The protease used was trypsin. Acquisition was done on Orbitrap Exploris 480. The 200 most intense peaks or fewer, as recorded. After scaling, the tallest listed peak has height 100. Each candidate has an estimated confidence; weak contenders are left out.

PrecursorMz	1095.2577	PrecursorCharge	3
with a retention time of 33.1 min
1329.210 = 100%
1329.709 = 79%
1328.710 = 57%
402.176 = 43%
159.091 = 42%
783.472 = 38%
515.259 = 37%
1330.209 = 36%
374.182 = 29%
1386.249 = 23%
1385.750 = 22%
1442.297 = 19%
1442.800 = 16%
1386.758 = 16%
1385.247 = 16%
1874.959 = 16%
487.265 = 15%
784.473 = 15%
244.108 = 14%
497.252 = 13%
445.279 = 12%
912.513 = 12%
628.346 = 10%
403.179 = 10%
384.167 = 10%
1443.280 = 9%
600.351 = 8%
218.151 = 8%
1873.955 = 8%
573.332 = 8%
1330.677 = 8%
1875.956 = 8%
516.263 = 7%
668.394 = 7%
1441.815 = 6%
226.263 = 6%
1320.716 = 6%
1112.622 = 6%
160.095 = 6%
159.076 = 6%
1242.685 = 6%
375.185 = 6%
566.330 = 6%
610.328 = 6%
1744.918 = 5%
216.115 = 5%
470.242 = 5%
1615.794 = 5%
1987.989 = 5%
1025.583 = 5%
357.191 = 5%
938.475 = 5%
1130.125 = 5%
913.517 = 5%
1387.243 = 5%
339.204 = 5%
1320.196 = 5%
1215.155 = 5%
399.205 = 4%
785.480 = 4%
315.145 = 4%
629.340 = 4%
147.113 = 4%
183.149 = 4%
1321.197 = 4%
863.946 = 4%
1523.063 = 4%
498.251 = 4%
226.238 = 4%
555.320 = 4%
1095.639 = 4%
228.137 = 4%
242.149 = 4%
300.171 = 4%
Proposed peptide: SAGWIIPMGILRPYLSWTESLEPLQGAVAK [0.90]
Modifications: none; Formula: C153H239N37O41S; Theoretical neutral mass: 3282.7475 Da; Explained intensity: 85%; Bonds covered: 12 of 29; Observed mass: 3282.751 Da; Residues whose order the peaks leave open: S1-A2, G3-W4, P7-E19, P23-L24, G26-V28
Peak labels:
y1 147.113
b2 159.076
Imm-W 159.091
Imm-W M+1 160.095
int. GW-CO 216.115
y2 218.151
int. LQ 242.149
int. GW 244.108
int. WI 300.171
int. AGW 315.145
int. PLQ 339.204
int. GWI 357.191
a4 374.182
a4 M+1 375.185
b4-H2O 384.167
int. IPMG 399.205
b4 402.176
b4 M+1 403.179
y5 445.279
a5 487.265
b5-H2O 497.252
b5-H2O M+1 498.251
b5 515.259
b5 M+1 516.263
int. PLQGAV 566.330
y6 573.332
a6 600.351
b6-H2O 610.328
b6 628.346
int. PMGILR 668.394
y8 783.472
y8 M+1 784.473
y8 M+2 785.480
y9 912.513
y9 M+1 913.517
y10 1025.583
y11 1112.622
y24-NH3++ 1320.196
y24++ 1328.710
y24++ M+1 1329.210
y24++ M+2 1329.709
y24++ M+3 1330.209
y25++ 1385.247
y25++ M+1 1385.750
y25++ M+2 1386.249
y25++ M+3 1386.758
y26++ 1441.815
y17-H2O 1873.955
y17-NH3 1874.959
y17-NH3 M+1 1875.956